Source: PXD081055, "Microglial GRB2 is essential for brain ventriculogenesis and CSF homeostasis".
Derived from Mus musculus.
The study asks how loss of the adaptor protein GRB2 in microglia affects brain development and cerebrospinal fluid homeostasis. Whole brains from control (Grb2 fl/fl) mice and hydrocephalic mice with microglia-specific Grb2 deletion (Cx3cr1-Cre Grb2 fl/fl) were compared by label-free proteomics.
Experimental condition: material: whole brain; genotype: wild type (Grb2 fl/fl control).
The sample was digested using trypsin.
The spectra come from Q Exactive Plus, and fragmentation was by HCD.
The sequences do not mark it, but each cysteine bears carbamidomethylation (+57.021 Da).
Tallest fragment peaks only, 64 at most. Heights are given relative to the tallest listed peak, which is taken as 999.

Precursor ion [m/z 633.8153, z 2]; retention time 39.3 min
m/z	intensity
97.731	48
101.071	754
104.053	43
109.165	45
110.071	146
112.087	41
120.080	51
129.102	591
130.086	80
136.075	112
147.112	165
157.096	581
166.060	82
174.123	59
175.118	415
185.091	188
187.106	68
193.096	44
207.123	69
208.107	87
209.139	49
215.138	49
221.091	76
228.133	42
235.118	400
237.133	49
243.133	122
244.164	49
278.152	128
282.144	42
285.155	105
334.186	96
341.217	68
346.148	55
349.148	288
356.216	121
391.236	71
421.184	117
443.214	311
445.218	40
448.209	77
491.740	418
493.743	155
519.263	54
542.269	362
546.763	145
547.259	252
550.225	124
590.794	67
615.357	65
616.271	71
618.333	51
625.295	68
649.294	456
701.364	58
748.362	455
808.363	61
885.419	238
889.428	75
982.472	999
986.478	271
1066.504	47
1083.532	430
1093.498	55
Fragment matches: y8 (982.472); imm(Q) (101.071); a2 (129.102); b2 (157.096); y5 (649.294); y6 (748.362); y8^2 (491.740); y1 (175.118); int PH (235.118); y7^2 (443.214); y9-NH3^2 (547.259); y7 (885.419); imm(H) (110.071); b10^2 (546.763); y4 (550.225); y3 (421.184); b3 (285.155); int PHV (334.186); int PH-CO (207.123); parent-NH3^2 (625.295); y9-NH3 (1093.498); b5 (519.263); b6 (618.333); int HV-CO (209.139); int HV (237.133); imm(M) (104.053); int VQ (228.133); imm(R-NH3) (112.087)
Likeliest peptide: GVQPHVVEMDR (0.99)
Formula: C53H87N17O17S | Calculated mass: 1265.6187 Da | Species: Mus musculus
Another precursor seems to contribute: SPPPGMGLNQNR [z=2] - b2 (185.091); b3 (282.144); y6 (701.364); y8 (889.428); y9 (986.478); y10 (1083.532)